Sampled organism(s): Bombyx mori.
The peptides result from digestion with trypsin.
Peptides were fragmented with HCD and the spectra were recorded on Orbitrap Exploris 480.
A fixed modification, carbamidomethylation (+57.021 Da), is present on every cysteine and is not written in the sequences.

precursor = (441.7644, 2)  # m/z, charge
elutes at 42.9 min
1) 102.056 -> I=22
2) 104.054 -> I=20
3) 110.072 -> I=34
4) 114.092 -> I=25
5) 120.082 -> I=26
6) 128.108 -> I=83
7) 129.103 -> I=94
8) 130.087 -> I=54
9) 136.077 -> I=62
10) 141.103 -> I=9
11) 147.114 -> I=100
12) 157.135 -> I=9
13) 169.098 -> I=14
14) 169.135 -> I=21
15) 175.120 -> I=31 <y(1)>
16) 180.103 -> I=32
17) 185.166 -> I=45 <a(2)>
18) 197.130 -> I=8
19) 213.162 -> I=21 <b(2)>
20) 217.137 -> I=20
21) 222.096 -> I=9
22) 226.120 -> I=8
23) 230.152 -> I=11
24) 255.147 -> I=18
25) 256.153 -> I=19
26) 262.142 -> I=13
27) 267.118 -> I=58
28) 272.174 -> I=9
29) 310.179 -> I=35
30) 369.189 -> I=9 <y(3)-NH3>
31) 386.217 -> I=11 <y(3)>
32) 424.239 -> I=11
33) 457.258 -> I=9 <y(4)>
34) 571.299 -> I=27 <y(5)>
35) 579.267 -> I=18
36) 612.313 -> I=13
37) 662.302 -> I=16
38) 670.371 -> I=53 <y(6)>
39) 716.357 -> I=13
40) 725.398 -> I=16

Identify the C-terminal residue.
R (arginine).

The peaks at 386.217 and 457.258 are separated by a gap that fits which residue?
Subtraction gives 71.041, which matches the residue mass of alanine (A) (71.037).

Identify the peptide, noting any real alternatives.
LVVNAPNR
Confidence: 98%
Other possibilities: -

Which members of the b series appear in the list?
b2.